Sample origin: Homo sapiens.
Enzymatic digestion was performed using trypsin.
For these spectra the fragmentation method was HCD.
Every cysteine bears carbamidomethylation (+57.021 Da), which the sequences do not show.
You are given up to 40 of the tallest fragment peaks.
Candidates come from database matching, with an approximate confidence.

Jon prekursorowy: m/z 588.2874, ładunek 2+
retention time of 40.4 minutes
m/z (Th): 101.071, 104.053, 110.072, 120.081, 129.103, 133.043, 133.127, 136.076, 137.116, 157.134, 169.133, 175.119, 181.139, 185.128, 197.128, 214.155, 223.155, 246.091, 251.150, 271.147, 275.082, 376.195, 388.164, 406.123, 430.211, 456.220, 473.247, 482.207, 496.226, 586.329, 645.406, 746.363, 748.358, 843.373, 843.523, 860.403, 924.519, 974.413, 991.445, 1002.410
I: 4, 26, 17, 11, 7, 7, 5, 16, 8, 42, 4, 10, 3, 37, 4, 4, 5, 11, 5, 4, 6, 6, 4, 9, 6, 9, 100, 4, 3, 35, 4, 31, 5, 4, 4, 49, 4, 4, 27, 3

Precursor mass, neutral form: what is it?
Mass (neutral) 1174.560 Da, computed as (m/z − 1.00728) × 2.

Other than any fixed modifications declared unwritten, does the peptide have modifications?
Modifications to report: none.

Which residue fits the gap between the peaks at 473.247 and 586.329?
The difference is 113.082, which corresponds to leucine or isoleucine (L/I), residue mass 113.084.

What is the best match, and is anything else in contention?
ALMNCLPSNR (99%)

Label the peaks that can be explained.
175.12 = y1; 376.20 = y3; 473.25 = y4; 586.33 = y5; 746.36 = y6; 860.40 = y7; 991.45 = y8; 496.23 = y8^2; 185.13 = b2; 430.21 = b4; 456.22 = y4-NH3; 843.37 = y7-NH3; 974.41 = y8-NH3; 157.13 = a2; 246.09 = MN internal; 275.08 = NC internal; 388.16 = NCL internal; 406.12 = MNC internal; 104.05 = immonium M; 133.04 = immonium C(cam)

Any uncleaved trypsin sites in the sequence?
No missed cleavages.